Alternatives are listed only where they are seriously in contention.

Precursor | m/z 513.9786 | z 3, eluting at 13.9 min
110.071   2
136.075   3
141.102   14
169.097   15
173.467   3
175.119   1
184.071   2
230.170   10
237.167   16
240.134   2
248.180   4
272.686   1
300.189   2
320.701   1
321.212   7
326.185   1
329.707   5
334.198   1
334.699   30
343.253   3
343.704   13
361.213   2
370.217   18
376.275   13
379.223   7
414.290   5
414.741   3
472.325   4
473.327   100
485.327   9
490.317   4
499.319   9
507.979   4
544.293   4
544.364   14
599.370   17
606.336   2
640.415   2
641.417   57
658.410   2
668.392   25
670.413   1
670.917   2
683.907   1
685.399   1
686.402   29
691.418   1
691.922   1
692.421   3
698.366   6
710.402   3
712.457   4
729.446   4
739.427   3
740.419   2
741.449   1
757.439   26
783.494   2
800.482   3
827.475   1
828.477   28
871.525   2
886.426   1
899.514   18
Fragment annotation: 473.327 y2 | 641.417 y4 | 686.402 b5 | 828.477 b7 | 757.439 b6 | 668.392 b5-18 | 899.514 b8 | 599.370 b4 | 237.167 y2^2 | 169.097 int. AP | 544.364 y3 | 141.102 int. AP-28 | 376.275 y1 | 230.170 whole tag | 485.327 b3 | 321.212 y4^2 | 414.290 b2 | 712.457 y5 | 507.979 precursor-18^3 | 729.446 a6 | 739.427 b6-18 | 343.253 b1 | 800.482 a7 | 783.494 y6 | 240.134 int. AAP | 658.410 a5 | 740.419 b6-17 | 272.686 y3^2
Top hit: [TMT6plex]-LAANSAAAPAPK[TMT6plex]
Probability: 0.99
Alternatives: none
Elemental formula: C63[13C]8H120N16[15N]2O19
Theoretical neutral mass: 1538.9186 Da
Explained intensity: 74%
Precursor neutral mass: 1538.914 Da
Order not fixed by the main ion series: none

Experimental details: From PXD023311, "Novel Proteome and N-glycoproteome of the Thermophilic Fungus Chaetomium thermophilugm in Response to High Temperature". Species sampled: Thermochaetoides thermophila. Peptides were produced with trypsin as the protease. For these measurements the instrument was Q Exactive Plus and fragmentation was done by HCD.